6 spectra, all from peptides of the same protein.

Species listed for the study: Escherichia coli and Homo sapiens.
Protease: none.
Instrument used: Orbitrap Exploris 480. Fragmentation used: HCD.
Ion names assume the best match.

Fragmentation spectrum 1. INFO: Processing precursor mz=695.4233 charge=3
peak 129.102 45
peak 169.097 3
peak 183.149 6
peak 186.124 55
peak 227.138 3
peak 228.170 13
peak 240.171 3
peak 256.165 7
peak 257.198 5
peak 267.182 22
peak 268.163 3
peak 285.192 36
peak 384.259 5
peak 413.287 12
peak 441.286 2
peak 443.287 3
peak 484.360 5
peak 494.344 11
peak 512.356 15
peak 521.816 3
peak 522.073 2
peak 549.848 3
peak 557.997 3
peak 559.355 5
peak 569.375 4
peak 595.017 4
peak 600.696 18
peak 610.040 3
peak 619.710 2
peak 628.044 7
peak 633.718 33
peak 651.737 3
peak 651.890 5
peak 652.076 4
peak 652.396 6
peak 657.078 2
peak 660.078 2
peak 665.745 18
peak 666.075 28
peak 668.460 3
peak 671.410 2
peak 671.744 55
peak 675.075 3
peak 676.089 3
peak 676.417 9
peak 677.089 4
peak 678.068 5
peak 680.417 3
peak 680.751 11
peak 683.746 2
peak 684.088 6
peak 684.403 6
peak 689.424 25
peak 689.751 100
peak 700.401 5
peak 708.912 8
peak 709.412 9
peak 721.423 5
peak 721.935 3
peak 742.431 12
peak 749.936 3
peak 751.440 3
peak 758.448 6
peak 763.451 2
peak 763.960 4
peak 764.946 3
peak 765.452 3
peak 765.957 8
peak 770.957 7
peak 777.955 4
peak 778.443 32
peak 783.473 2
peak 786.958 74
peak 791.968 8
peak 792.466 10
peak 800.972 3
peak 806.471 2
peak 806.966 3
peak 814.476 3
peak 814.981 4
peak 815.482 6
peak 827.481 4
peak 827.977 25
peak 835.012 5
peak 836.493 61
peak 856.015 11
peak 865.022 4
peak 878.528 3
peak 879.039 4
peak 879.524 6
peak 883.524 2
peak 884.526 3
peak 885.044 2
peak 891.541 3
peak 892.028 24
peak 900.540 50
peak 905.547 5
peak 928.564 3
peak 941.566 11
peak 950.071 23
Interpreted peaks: 169.097 is b2-NH3, 186.124 is b2, 228.170 is int KV, 256.165 is int VGV, 257.198 is a3, 267.182 is b3-H2O, 268.163 is b3-NH3, 285.192 is b3, 384.259 is int VKVG, 413.287 is b4, 443.287 is y8(2+), 484.360 is a5, 494.344 is b5-H2O, 512.356 is b5, 549.848 is y10(2+), 559.355 is y5, 569.375 is b6, 600.696 is y17(3+), 633.718 is y18(3+), 651.890 is y12(2+), 652.396 is y12(2+) iso1, 676.417 is y19(3+), 689.424 is precursor-H2O(3+), 689.751 is precursor-NH3(3+), 700.401 is y13-NH3(2+), 708.912 is y13(2+), 709.412 is y13(2+) iso1, 749.936 is y14-NH3(2+), 758.448 is y14(2+), 763.451 is b15(2+), 777.955 is y15-H2O(2+), 778.443 is y15-NH3(2+), 786.958 is y15(2+), 827.481 is y16-H2O(2+), 827.977 is y16-NH3(2+), 836.493 is y16(2+), 891.541 is y17-H2O(2+), 892.028 is y17-NH3(2+), 900.540 is y17(2+), 941.566 is y18-NH3(2+), 950.071 is y18(2+)
ID: GKVKVGVNGFGRIGRLVTRA (99%)

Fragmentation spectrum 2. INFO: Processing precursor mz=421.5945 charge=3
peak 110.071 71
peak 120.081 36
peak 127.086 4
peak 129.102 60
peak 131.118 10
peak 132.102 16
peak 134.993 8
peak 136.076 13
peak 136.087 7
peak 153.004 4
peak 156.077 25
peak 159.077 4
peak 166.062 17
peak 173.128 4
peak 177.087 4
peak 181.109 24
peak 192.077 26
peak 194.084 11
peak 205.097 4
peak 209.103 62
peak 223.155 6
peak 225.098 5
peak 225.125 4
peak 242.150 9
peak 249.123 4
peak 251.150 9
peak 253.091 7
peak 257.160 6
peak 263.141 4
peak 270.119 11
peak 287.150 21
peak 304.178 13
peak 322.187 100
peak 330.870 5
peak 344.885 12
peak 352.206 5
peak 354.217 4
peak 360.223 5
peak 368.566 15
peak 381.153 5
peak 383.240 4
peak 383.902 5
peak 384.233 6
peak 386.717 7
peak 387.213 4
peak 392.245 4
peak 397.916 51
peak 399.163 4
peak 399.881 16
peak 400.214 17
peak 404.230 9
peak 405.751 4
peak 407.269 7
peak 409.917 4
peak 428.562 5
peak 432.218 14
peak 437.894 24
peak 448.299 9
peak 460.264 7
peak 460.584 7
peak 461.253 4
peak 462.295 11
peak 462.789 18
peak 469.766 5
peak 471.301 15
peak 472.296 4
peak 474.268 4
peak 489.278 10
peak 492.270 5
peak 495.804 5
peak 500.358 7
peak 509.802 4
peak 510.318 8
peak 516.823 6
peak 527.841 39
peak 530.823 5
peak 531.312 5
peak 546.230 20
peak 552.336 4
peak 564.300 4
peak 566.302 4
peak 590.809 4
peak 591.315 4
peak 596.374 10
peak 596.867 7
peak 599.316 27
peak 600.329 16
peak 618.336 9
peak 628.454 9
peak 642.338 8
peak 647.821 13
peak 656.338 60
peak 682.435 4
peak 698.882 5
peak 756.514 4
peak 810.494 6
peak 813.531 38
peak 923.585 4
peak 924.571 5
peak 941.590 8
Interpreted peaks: 110.071 is immonium H, 132.102 is y1, 181.109 is a2, 209.103 is b2, 257.160 is int GAK, 304.178 is b3-H2O, 322.187 is b3, 397.916 is y11(3+), 407.269 is y8(2+), 460.264 is b9(2+), 462.789 is y9-NH3(2+), 471.301 is y9(2+), 500.358 is y4, 509.802 is b10(2+), 527.841 is y10(2+), 596.374 is y11(2+), 628.454 is y5, 756.514 is y7, 813.531 is y8, 924.571 is y9-NH3, 941.590 is y9
ID: AHLQGGAKRVII (99%)

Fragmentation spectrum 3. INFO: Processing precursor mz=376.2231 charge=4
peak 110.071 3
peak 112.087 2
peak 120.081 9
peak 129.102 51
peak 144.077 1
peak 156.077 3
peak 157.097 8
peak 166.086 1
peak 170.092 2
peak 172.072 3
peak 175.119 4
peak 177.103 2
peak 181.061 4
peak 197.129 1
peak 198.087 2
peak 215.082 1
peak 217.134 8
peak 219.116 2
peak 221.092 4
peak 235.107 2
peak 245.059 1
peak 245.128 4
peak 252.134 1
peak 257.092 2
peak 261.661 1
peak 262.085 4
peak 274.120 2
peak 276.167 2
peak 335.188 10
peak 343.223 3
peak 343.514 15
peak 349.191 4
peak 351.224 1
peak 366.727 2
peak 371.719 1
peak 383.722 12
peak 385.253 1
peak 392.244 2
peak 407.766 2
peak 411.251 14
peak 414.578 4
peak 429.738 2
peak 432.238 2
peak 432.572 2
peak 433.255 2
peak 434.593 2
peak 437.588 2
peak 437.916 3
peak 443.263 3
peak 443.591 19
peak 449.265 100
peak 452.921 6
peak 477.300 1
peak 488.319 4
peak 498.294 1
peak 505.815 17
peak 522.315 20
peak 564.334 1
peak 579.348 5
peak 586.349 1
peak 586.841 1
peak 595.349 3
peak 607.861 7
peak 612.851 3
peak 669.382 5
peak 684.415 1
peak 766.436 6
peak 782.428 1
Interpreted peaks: 112.087 is immonium R-NH3, 120.081 is immonium F, 129.102 is a2, 144.077 is int NG-CO, 157.097 is b2, 172.072 is int NG, 175.119 is y1, 276.167 is y2, 343.223 is y9(3+), 351.224 is y6(2+), 371.719 is precursor-H2O(4+), 392.244 is y10(3+), 407.766 is y7(2+), 411.251 is y11(3+), 443.263 is b13(3+), 449.265 is y12(3+), 477.300 is y8-NH3(2+), 488.319 is y4, 505.815 is y9-NH3(2+), 579.348 is y10-NH3(2+), 607.861 is y11-NH3(2+), 684.415 is y6-NH3
ID: GVNGFGRIGRLVTR (99%)

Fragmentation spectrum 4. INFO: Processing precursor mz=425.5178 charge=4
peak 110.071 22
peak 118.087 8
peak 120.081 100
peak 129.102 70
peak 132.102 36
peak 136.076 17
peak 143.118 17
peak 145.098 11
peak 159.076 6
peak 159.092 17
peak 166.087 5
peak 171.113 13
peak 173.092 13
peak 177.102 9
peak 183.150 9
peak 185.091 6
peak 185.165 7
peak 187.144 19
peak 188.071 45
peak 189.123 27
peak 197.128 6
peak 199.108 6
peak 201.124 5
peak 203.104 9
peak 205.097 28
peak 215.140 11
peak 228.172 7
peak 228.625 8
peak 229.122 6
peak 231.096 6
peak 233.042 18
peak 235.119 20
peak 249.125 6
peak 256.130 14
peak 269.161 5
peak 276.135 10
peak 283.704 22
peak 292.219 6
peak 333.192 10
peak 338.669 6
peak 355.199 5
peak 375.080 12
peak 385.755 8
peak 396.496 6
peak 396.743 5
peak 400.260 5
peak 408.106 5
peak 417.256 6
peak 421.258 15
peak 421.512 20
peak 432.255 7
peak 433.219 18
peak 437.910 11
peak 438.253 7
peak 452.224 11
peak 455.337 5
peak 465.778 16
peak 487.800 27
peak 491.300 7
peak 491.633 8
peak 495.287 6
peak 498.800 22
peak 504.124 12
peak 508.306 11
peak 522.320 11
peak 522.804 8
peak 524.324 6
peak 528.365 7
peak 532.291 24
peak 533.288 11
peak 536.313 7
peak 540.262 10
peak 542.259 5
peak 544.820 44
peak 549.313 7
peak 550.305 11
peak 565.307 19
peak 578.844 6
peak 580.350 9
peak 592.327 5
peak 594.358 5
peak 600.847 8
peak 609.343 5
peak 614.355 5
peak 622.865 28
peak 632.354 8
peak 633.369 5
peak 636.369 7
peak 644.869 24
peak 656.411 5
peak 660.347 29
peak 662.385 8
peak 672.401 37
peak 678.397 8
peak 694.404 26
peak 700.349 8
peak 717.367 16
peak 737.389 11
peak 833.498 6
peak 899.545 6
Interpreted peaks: 118.087 is y1, 120.081 is immonium F, 228.172 is b2, 385.755 is y7(2+), 421.258 is precursor-NH3(4+), 421.512 is precursor-NH3(4+) iso1, 455.337 is b4, 487.800 is y9(2+), 491.300 is y14(3+), 491.633 is y14(3+) iso1, 524.324 is y15(3+), 536.313 is y10-NH3(2+), 544.820 is y10(2+), 594.358 is y11(2+), 614.355 is y12-NH3(2+), 622.865 is y12(2+), 672.401 is y13(2+)
ID: KVKVGVNGFGRIGRLV (99%)

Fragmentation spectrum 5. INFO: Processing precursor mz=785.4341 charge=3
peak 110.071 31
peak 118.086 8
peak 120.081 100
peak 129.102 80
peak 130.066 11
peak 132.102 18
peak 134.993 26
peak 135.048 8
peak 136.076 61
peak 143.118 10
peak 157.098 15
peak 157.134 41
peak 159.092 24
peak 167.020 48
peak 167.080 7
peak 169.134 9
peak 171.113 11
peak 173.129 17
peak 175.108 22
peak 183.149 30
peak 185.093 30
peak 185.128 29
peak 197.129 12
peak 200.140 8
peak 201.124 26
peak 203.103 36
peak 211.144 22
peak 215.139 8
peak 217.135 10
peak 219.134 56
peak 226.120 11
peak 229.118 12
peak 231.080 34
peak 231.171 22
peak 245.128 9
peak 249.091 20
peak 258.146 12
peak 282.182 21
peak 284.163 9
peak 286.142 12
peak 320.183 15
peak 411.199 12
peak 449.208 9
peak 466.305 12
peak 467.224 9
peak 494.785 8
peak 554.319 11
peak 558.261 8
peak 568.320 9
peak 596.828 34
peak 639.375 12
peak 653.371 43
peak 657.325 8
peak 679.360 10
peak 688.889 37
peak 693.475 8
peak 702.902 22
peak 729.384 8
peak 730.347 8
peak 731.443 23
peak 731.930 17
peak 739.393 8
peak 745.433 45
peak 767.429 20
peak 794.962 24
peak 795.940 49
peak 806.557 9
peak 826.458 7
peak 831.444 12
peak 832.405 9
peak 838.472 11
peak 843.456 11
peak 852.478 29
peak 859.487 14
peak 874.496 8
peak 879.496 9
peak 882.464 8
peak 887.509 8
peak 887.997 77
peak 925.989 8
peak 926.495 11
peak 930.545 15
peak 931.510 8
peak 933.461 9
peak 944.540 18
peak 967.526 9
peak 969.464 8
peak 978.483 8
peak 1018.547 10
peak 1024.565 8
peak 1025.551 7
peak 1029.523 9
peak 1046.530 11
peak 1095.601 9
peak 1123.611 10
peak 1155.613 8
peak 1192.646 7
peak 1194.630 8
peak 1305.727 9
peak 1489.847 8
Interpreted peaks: 110.071 is immonium H, 118.086 is y1, 120.081 is immonium F, 157.134 is a2, 185.128 is b2, 201.124 is y2-H2O, 219.134 is y2, 282.182 is b3, 286.142 is int VEG, 320.183 is y3, 449.208 is y4-H2O, 466.305 is b5, 467.224 is y4, 688.889 is b13(2+), 693.475 is b7, 745.433 is b14(2+), 794.962 is b15(2+), 806.557 is b8, 859.487 is b16(2+), 879.496 is b17-NH3(2+), 887.997 is b17(2+), 944.540 is b18(2+), 1489.847 is b14
ID: LAPLAKVIHDNFGIVEGLM(+15.99)TTV (99%)

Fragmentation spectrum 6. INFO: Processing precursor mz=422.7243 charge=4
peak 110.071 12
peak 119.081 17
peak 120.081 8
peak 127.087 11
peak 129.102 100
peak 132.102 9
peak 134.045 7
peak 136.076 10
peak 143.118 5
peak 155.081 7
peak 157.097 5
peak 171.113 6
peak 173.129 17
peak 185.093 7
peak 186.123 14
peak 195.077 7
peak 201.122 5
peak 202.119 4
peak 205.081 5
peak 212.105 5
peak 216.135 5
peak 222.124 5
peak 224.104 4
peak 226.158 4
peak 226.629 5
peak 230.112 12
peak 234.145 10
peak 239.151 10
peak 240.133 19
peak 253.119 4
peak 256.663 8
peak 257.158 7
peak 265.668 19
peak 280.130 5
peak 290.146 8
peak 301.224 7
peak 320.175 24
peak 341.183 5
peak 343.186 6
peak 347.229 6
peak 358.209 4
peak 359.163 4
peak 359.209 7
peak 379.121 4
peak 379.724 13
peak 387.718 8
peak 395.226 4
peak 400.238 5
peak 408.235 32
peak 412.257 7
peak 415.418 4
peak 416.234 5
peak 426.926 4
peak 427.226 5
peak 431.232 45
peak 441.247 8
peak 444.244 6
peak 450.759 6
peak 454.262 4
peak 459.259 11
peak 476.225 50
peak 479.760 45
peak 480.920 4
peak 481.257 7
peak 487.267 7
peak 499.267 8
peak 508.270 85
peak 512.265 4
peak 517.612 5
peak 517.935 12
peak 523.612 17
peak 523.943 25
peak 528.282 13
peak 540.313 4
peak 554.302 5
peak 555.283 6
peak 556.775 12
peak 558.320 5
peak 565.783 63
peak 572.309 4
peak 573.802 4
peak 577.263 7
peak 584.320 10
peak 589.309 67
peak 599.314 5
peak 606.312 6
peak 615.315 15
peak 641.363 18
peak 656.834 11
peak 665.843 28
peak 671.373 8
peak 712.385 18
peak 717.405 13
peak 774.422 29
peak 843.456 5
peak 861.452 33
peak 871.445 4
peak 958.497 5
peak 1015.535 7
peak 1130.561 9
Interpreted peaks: 127.087 is int GP-CO, 134.045 is y1, 155.081 is int GP, 157.097 is int PS-CO, 173.129 is int TV-CO, 185.093 is int PS, 186.123 is int GK, 201.122 is int TV, 202.119 is a2, 212.105 is b2-H2O, 230.112 is b2, 290.146 is y2, 320.175 is y8(3+), 341.183 is b3-NH3, 343.186 is int WR, 358.209 is b3, 359.209 is y5(2+), 387.718 is y6(2+), 431.232 is y7(2+), 441.247 is b4-H2O, 444.244 is int KTVD, 459.259 is b4, 476.225 is y3, 479.760 is y8(2+), 499.267 is y9-H2O(2+), 508.270 is y9(2+), 540.313 is b5-H2O, 556.775 is y10-H2O(2+), 558.320 is b5, 565.783 is y10(2+), 589.309 is y4, 606.312 is y11-H2O(2+), 615.315 is y11(2+), 656.834 is y12-H2O(2+), 665.843 is y12(2+), 717.405 is y5, 774.422 is y6, 843.456 is y7-H2O, 861.452 is y7, 1015.535 is y9, 1130.561 is y10
ID: TQKTVDGPSGKLWRD (99%)

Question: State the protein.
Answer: Glyceraldehyde-3-phosphate dehydrogenase (GAPDH, P04406, Homo sapiens).

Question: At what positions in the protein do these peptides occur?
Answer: GKVKVGVNGFGRIGRLVTRA (2-21), KVKVGVNGFGRIGRLV (3-18), GVNGFGRIGRLVTR (7-20), AHLQGGAKRVII (110-121), LAPLAKVIHDNFGIVEGLMTTV (157-178), TQKTVDGPSGKLWRD (184-198).

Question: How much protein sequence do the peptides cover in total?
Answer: Out of 335 residues, 69; that is 21%.